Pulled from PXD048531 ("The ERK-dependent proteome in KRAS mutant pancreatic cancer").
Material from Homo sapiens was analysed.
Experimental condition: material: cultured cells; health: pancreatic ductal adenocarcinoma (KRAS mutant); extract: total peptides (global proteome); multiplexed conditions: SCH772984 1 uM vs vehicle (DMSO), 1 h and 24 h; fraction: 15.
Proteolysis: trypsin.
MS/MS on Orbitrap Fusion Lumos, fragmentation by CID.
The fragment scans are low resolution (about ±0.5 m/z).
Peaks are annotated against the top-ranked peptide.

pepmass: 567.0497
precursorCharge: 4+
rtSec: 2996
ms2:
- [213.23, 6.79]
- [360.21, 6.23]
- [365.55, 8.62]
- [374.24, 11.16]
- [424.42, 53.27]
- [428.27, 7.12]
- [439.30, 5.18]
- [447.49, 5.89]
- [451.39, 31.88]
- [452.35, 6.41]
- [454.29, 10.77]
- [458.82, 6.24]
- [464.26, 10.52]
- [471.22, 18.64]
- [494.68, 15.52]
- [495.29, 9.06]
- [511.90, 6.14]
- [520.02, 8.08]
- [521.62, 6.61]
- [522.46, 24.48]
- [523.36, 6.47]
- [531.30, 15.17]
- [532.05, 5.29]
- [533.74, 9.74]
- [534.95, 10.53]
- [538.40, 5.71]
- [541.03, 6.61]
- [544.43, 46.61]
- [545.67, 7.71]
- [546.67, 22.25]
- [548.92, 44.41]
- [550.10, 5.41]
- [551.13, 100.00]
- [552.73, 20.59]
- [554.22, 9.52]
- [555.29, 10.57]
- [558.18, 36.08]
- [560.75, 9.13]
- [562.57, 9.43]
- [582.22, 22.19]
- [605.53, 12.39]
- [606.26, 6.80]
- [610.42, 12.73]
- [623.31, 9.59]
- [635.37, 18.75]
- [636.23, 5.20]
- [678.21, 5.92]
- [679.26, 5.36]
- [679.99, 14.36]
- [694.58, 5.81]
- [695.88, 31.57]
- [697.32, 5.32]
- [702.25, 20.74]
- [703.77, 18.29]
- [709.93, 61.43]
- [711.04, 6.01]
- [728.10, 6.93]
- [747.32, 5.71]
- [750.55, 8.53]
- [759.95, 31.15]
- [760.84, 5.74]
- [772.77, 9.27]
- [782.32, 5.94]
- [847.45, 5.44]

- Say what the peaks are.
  {"y1": 451.39, "y2": 522.46, "y3": 635.37, "y4": 750.55, "y5": 847.45, "y8++": 623.31, "y9++": 679.99, "y10++": 759.95, "b3": 610.42, "b4": 747.32, "b4++": 374.24, "b5++": 454.29, "b9++": 709.93, "b11+++": 544.43, "a2": 495.29, "a1 or y5++": 424.42, "y3 iso1": 636.23}

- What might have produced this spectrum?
  [+304.2071]-FASHC[+57.0215]LM[+15.9949]NHPDLAK[+304.2071] (confidence 99%)

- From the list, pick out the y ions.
  y1, y2, y3, y4, y5, y8, y9 and y10.

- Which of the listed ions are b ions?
  b3, b4, b5, b9 and b11.

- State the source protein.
  Sister chromatid cohesion protein PDS5 homolog A (PDS5A, Q29RF7), residues 346 to 359 (not unique: other genes encoding it, 1).

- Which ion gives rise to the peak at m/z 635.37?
  m/z 635.37: y3, the last 3 residues (LAK), charge 1+.